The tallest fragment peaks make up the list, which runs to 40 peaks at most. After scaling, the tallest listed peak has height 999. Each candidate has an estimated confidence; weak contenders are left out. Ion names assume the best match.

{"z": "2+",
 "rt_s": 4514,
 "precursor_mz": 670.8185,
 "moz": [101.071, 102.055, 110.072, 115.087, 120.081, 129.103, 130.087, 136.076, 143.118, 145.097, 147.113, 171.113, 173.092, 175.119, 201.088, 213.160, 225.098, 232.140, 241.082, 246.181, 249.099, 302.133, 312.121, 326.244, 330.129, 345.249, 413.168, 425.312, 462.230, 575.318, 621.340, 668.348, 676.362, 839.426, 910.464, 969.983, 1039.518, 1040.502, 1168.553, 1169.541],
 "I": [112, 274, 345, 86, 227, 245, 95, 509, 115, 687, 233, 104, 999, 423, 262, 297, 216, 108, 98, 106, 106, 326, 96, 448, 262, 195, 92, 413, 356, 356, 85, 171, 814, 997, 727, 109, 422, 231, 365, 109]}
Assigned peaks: 102.06 = E immonium; 136.08 = Y immonium; 145.10 = a2; 173.09 = b2; 175.12 = y1; 201.09 = AE internal; 232.14 = y2; 302.13 = b3; 312.12 = AEE-H2O internal; 330.13 = AEE internal; 413.17 = b4-H2O; 462.23 = y4; 575.32 = y5; 676.36 = y6; 839.43 = y7; 910.46 = y8; 1039.52 = y9; 1168.55 = y10
First choice: TAEEAYTLTEGR
Confidence: 99%
Other possibilities: none close
PTMs: none | Calculated monoisotopic mass: 1339.6256 Da | Mass error: -2.3 ppm | Bond coverage: 9 of 11 | Protein: NAD-dependent malic enzyme, mitochondrial (ME2, P23368) | Location: 429-440 | Observed mass: 1339.622 Da | Stretches of unproven order: T1-A2, T9-E10

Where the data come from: Sample species: Homo sapiens. Experimental condition: method: Q Exactive, LC-MS/MS. The experiment used HCD for fragmentation.